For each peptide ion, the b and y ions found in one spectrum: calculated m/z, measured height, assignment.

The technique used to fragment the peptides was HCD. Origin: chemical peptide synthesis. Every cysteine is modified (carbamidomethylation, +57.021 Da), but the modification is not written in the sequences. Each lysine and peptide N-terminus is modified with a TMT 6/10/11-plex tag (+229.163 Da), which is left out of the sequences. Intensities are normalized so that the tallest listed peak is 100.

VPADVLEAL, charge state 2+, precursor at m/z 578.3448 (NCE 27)
132.102|12 y_1
203.139|25 y_2
329.239|7 b_1
332.182|4 y_3
497.328|1 b_3
612.355|28 b_4
711.424|100 b_5
824.508|30 b_6
953.551|22 b_7
1024.588|4 b_8

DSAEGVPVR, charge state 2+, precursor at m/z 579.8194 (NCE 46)
175.119|89 y_1
274.187|3 y_2
345.197|32 b_1
371.240|31 y_3
432.229|19 b_2
470.309|4 y_4
503.266|23 b_3
527.330|40 y_5
632.309|29 b_4
656.373|4 y_6
689.330|100 b_5
727.410|5 y_7
788.399|34 b_6
814.442|35 y_8
885.452|3 b_7

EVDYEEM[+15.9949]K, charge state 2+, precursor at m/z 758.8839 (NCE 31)
359.213|41 b_1
376.276|16 y_1
458.281|21 b_2
523.311|12 y_2
573.308|100 b_3
652.354|13 y_3
736.371|13 b_4
781.396|7 y_4
865.414|20 b_5
944.460|36 y_5
994.457|25 b_6
1059.487|12 y_6
1141.492|5 b_7
1158.555|14 y_7

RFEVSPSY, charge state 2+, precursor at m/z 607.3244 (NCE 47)
182.081|45 y_1
269.113|47 y_2
366.166|18 y_3
381.229|13 b_4++
386.271|52 b_1
424.745|10 b_5++
533.340|19 b_2
662.382|100 b_3
761.451|19 b_4
848.483|10 b_5

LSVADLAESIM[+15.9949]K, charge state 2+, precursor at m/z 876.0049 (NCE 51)
343.254|82 b_1
376.276|28 y_1
430.286|100 b_2
529.355|33 b_3
600.392|20 b_4
715.419|97 b_5
828.503|16 b_6
899.540|11 b_7
1028.583|4 b_8
1115.615|1 b_9

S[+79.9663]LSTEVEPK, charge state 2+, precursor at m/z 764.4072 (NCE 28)
376.276|8 y_1
397.169|17 b_1
473.328|100 y_2
510.253|3 b_2
602.371|20 y_3
701.440|21 y_4
827.375|4 b_5
830.482|12 y_5
926.443|8 b_6
931.530|12 y_6
1018.562|18 y_7
1055.486|21 b_7
1131.646|14 y_8

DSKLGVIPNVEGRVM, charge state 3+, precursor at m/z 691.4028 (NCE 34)
150.058|5 y_1
249.127|5 y_2
345.197|20 b_1
395.247|9 b_3++
405.228|2 y_3
432.229|3 b_2
451.232|9 y_8++
451.789|11 b_4++
462.249|30 y_4
480.300|58 b_5++
529.834|100 b_6++
586.376|84 b_7++
591.292|8 y_5
690.360|8 y_6
741.458|5 b_10++
804.403|8 y_7
805.980|6 b_11++
820.990|2 y_13++
834.490|3 b_12++
864.506|8 y_14++
901.456|55 y_8
1014.540|8 y_9
1058.661|6 b_6
1113.609|2 y_10
1170.630|6 y_11

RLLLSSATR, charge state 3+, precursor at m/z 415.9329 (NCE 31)
175.119|51 y_1
193.639|21 b_1++
217.622|2 y_4++
250.181|7 b_2++
261.138|3 y_5++
276.167|7 y_2
306.723|9 b_3++
347.204|19 y_3
363.265|5 b_4++
386.271|4 b_1
406.781|8 b_5++
434.236|39 y_4
450.297|32 b_6++
485.816|41 b_7++
521.268|100 y_5
536.340|24 b_8++
612.439|5 b_3
634.352|31 y_6
725.523|3 b_4
747.436|10 y_7
812.556|3 b_5
860.520|8 y_8
899.588|3 b_6
970.625|5 b_7

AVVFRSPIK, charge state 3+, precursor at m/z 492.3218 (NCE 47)
293.710|6 y_3++
301.207|53 b_1
376.276|72 y_1
400.276|100 b_2
401.760|17 b_5++
445.276|4 b_6++
488.811|2 y_6++
489.360|32 y_2
499.344|81 b_3
538.345|2 y_7++
550.345|2 b_8++
586.413|39 y_3
587.879|4 y_8++
646.413|16 b_4
673.445|23 y_4